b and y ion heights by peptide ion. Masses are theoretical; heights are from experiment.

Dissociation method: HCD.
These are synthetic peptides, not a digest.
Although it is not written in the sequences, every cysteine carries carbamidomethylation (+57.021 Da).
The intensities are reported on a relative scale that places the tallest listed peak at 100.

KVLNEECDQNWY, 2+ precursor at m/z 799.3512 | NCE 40
182.081 52 y1
228.171 41 b2
341.255 100 b3
368.160 26 y2
455.298 22 b4
584.340 44 b5
713.383 52 b6
873.413 22 b7
988.440 59 b8
1116.499 11 b9
1230.542 22 b10

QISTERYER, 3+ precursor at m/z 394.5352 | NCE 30
175.119 22 y1
304.162 2 y2
312.167 10 y4++
376.688 8 y5++
427.212 15 y6++
467.225 6 y3
470.728 100 y7++
527.270 10 y8++

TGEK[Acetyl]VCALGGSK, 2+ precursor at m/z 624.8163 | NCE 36
147.113 9 y1
159.076 27 b2
234.145 9 y2
288.119 12 b3
291.166 16 y3
348.188 63 y4
458.225 23 b4
461.272 33 y5
481.260 6 y9++
532.309 32 y6
557.293 3 b5
692.340 100 y7
791.408 77 y8
961.514 25 y9
1090.556 5 y10
1147.578 4 y11

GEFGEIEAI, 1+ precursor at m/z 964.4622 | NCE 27
132.102 4 y1
187.071 25 b2
203.139 11 y2
332.182 8 y3
334.140 100 b3
391.161 22 b4
445.266 13 y4
520.204 91 b5
631.330 3 y6
633.288 50 b6
762.330 36 b7
778.398 8 y7
833.368 40 b8